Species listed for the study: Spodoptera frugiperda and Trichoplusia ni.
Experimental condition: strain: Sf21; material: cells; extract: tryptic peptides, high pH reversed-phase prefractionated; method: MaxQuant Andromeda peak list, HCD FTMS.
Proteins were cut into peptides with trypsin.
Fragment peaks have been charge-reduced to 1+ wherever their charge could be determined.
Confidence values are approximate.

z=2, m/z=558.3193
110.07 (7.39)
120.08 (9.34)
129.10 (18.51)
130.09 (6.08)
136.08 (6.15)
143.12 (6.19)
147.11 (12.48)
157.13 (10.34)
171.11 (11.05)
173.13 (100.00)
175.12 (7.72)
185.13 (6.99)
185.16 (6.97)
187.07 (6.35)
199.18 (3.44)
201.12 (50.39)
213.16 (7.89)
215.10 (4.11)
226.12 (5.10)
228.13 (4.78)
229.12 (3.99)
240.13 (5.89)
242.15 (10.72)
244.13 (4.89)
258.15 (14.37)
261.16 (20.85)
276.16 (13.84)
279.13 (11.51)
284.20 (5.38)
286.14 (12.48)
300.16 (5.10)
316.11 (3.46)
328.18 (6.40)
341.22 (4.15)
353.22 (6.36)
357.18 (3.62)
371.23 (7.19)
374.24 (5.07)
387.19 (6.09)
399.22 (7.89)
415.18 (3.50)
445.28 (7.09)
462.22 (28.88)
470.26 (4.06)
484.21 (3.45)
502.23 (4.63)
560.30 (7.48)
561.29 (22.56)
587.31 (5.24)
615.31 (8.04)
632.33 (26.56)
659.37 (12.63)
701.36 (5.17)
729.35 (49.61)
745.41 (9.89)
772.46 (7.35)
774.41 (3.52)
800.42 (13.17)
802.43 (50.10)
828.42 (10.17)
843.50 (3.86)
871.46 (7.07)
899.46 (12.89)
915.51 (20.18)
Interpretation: SLIGLAVGEEK (confidence 99%)
Mods: none; Monoisotopic mass: 1114.6234 Da; Mass error: +0.6 ppm; Explained intensity: 62%; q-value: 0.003; Protein: Importin-5 (LOC118262844, A0A2H1V8C6); Organism: Spodoptera frugiperda; Neutral mass: 1114.624 Da; Order taken from the database: S1-L2, G8-E9
Interpreted peaks: a2 = 173.13 | b2 = 201.12 | y8 = 802.43 | y4 = 462.22 | y6 = 632.33 | y5 = 561.29 | y9 = 915.51 | y1-H2O = 129.10 | y2-H2O = 258.15 | y2 = 276.16 | y1 = 147.11 | internal-VGE = 286.14 | internal-IG = 171.11 | internal-GLA = 242.15 | internal-LA-CO = 157.13 | y7 = 745.41 | b4 = 371.23 | internal-LA = 185.13 | b4-H2O = 353.22 | internal-GE = 187.07 | internal-IG-CO = 143.12 | y3-H2O = 387.19 | y1-NH3 = 130.09 | internal-LIG = 284.20 | internal-AVG = 228.13 | internal-GLAV = 341.22 | internal-AVGE = 357.18 | internal-GEE = 316.11